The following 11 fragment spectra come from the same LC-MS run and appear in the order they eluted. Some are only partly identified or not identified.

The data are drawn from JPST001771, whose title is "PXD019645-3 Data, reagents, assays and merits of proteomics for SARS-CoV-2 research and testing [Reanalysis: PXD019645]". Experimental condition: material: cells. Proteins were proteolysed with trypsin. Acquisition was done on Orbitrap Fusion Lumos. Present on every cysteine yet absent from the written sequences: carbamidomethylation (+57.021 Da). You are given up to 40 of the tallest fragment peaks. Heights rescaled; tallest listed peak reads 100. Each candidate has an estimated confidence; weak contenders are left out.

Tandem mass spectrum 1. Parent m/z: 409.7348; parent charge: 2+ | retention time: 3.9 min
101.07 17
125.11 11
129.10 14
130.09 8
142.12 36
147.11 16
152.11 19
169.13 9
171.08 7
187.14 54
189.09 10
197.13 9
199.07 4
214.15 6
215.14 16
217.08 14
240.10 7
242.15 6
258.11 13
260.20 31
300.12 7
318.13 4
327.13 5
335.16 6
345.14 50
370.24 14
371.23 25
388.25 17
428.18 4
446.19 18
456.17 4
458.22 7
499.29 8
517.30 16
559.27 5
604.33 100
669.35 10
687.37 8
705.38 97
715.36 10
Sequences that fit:
1. LTSEQLK 90%
2. ITSEQIK 10%
Mass alone cannot separate the I and L versions.
Annotated peaks for the leading candidate:
imm. Q	101.07
y1-H2O	129.10
y1-NH3	130.09
y1	147.11
int. TS-H2O	171.08
a2	187.14
int. TS	189.09
b2-H2O	197.13
int. SE-H2O	199.07
int. QL-CO	214.15
b2	215.14
int. SE	217.08
int. EQ-H2O	240.10
int. QL	242.15
int. EQ	258.11
y2	260.20
int. TSE-H2O	300.12
int. TSE	318.13
int. SEQ-H2O	327.13
int. SEQ	345.14
y3-H2O	370.24
y3-NH3	371.23
y3	388.25
int. TSEQ	446.19
int. SEQL	458.22
y4-H2O	499.29
y4	517.30
b5	559.27
y5	604.33
y6-H2O	687.37
y6	705.38

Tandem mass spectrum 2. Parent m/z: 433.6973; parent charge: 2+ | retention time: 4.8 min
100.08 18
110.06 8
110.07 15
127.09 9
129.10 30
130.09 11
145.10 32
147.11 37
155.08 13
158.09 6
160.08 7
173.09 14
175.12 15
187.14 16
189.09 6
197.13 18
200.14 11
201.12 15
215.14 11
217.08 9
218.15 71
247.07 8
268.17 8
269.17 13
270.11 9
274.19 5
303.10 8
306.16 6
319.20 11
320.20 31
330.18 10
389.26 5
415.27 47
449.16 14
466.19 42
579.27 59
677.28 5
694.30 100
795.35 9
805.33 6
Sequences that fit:
1. ATDICMR 99%
Annotated peaks:
a2	145.10
b2-H2O	155.08
y1-NH3	158.09
b2	173.09
y1	175.12
int. TD-CO	189.09
int. TD	217.08
b3-H2O	270.11
y2	306.16
y3-NH3	449.16
y3	466.19
y4	579.27
y5-NH3	677.28
y5	694.30
y6	795.35

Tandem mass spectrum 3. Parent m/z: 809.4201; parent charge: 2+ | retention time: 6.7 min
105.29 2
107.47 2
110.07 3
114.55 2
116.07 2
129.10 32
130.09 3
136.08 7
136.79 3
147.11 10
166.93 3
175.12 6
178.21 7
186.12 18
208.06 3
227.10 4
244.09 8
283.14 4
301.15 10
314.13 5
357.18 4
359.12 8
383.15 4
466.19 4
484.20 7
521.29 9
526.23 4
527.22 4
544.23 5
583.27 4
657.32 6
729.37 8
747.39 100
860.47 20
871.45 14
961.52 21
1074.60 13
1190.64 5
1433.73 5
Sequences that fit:
1. GKDQDLTIPESSTVK 99%
Annotated peaks:
y1-H2O	129.10
y1-NH3	130.09
y1	147.11
b2	186.12
int. PE	227.10
int. DQ	244.09
b3-H2O	283.14
b3	301.15
int. PES	314.13
int. QDL	357.18
int. DQD	359.12
y5	521.29
b5-H2O	526.23
b5	544.23
b6	657.32
y7-H2O	729.37
y7	747.39
y8	860.47
b8	871.45
y9	961.52
y10	1074.60

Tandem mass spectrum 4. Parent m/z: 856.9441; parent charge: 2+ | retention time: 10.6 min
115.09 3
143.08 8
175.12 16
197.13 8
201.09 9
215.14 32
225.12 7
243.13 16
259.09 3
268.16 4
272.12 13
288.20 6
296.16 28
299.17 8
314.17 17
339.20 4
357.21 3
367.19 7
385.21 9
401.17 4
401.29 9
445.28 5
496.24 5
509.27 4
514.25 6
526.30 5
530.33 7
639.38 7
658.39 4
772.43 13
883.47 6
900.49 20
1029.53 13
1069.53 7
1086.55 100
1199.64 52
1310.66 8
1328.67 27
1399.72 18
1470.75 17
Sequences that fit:
1. EIAAELGEQNQELIR 99%
Annotated peaks:
int. AA-CO	115.09
int. AA	143.08
y1	175.12
int. AE	201.09
a2	215.14
b2-H2O	225.12
b2	243.13
int. AAE	272.12
y2	288.20
b3-H2O	296.16
b3	314.17
a4	357.21
b4-H2O	367.19
b4	385.21
y3	401.29
b5-H2O	496.24
b5	514.25
y4	530.33
y5	658.39
y6	772.43
y7	900.49
y8	1029.53
y9-NH3	1069.53
y9	1086.55
y10	1199.64
y11-H2O	1310.66
y11	1328.67
y12	1399.72
y13	1470.75

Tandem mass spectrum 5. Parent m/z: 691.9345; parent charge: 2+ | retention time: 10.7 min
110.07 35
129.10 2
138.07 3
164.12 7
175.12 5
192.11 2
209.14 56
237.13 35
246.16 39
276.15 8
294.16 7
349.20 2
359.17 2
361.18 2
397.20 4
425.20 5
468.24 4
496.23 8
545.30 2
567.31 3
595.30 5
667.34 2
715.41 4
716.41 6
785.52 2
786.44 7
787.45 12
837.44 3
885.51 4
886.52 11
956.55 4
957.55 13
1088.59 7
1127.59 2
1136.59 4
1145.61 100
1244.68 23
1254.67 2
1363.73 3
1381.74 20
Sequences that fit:
1. AAVDLKPTLTIIK 60%
2. RRLLIVSTPTAR 10%
Another sequence also explains some of the peaks.
Annotated peaks for the leading candidate:
y1-H2O	129.10
y7	785.52

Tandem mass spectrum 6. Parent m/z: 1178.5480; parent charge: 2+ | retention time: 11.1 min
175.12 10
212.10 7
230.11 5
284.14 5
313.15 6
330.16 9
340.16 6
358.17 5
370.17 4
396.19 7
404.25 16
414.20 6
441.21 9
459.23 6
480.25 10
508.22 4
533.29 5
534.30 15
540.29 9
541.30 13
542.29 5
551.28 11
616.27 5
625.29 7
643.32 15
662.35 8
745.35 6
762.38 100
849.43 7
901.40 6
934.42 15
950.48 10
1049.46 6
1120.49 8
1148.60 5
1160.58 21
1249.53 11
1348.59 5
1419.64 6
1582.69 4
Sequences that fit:
1. GATGATTTIYAVEADGDPNAGFEK 99%
Annotated peaks:
b3-H2O	212.10
b3	230.11
b5-H2O	340.16
b5	358.17
b6-H2O	441.21
b6	459.23
y4	480.25
y5	551.28
y12-H2O 2+	616.27
y7-NH3	745.35
y7	762.38
y9	934.42
y10	1049.46
y11	1120.49
y12	1249.53
y13	1348.59
y14	1419.64
y15	1582.69

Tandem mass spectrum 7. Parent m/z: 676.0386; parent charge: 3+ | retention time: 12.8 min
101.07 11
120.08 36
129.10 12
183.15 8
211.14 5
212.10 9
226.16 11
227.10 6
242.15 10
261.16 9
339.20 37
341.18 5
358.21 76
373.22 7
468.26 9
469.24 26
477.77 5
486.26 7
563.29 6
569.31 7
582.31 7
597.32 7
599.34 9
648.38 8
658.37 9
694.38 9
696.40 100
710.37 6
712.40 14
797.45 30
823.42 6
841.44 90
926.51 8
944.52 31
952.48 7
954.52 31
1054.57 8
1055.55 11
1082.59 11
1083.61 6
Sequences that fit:
1. FPKPELEIQFTPLQPNK 99%
Annotated peaks:
imm. Q	101.07
imm. F	120.08
y1-H2O	129.10
int. PL-CO	183.15
int. PL	211.14
int. PN	212.10
int. PK	226.16
int. PE	227.10
int. IQ	242.15
y2	261.16
int. PLQ	339.20
y3-NH3	341.18
y3	358.21
b3	373.22
y4-H2O	468.26
y4-NH3	469.24
b8 2+	477.77
y4	486.26
int. PELEI	582.31
y6	696.40
int. PELEIQ	710.37
b6	712.40
y7	797.45
b7	841.44
y8-H2O	926.51
y8	944.52
b8	954.52
y9-H2O	1054.57
y9-NH3	1055.55
b9	1082.59

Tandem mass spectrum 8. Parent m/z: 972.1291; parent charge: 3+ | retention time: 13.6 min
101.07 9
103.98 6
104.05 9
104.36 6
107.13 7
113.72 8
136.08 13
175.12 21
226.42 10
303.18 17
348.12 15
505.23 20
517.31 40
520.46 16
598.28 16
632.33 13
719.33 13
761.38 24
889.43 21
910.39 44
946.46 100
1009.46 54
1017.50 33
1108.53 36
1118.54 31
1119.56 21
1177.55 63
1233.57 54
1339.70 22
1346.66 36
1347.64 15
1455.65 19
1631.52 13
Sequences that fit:
1. HQATIDDEVVSMEILDTAGQEDTIQR 99%
Annotated peaks:
imm. Q	101.07
imm. M	104.05
y1	175.12
y2	303.18
int. SME	348.12
b9 2+	505.23
y4	517.31
b11 2+	598.28
y5	632.33
b13-H2O 2+	719.33
y6	761.38
y7	889.43
b8	910.39
y8	946.46
b9	1009.46
y9	1017.50
b10	1108.53
y10	1118.54
b11-H2O	1177.55
y11	1233.57
y12	1346.66
b13	1455.65

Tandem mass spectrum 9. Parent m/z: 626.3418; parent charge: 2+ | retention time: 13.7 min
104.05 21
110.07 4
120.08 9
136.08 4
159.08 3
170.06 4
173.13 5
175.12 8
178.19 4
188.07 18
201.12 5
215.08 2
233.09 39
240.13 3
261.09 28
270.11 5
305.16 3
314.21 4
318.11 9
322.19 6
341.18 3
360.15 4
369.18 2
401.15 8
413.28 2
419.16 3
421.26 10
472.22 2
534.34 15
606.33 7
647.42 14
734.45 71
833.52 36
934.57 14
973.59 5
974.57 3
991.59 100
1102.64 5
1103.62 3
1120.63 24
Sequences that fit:
1. MEGTVSLLVFR 99%
Annotated peaks:
imm. M	104.05
imm. F	120.08
int. GT	159.08
int. TV-CO	173.13
y1	175.12
int. TV	201.12
a2	233.09
b2	261.09
y2-NH3	305.16
int. SLL	314.21
b3	318.11
y2	322.19
b4-H2O	401.15
int. VSLL	413.28
b4	419.16
y3	421.26
y4	534.34
y5	647.42
y6	734.45
y7	833.52
y8	934.57
y9	991.59
y10	1120.63

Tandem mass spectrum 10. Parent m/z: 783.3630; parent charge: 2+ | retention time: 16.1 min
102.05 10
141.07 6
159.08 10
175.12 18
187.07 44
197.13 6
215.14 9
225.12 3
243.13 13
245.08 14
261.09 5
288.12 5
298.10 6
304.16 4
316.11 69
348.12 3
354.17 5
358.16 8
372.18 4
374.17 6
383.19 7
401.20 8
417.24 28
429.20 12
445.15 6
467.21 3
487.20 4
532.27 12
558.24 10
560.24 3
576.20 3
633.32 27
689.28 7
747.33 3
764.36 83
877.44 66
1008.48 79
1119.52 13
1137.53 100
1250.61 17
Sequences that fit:
1. ADEIEMIMTDLER 99%
Annotated peaks:
imm. E	102.05
a2	159.08
y1	175.12
b2	187.07
int. EI-CO	215.14
int. EI-H2O	225.12
int. EI	243.13
int. DE	245.08
int. EM	261.09
a3	288.12
b3-H2O	298.10
y2	304.16
b3	316.11
int. MTD	348.12
int. DEI	358.16
int. EIE	372.18
y6-NH3 2+	374.17
a4	401.20
y3	417.24
b4	429.20
int. DEIE	487.20
y4	532.27
b5	558.24
y5	633.32
b6	689.28
y6-NH3	747.33
y6	764.36
y7	877.44
y8	1008.48
y9-H2O	1119.52
y9	1137.53
y10	1250.61

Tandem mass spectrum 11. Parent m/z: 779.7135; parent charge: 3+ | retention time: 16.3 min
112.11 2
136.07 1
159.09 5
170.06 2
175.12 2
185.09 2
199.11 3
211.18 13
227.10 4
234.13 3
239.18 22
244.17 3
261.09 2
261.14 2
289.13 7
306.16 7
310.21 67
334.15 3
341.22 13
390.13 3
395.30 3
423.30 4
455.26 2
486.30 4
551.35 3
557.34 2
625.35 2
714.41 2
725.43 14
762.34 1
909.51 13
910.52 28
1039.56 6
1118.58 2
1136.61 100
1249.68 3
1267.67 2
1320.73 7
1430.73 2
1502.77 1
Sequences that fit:
1. WFMEEIAYDITSHYPLPPK 90%
Annotated peaks:
imm. Y	136.07
imm. W	159.09
y2	244.17
a2	306.16
b2	334.15
y3	341.22
y5	551.35
y6	714.41
y9	1039.56
y11	1267.67
y12	1430.73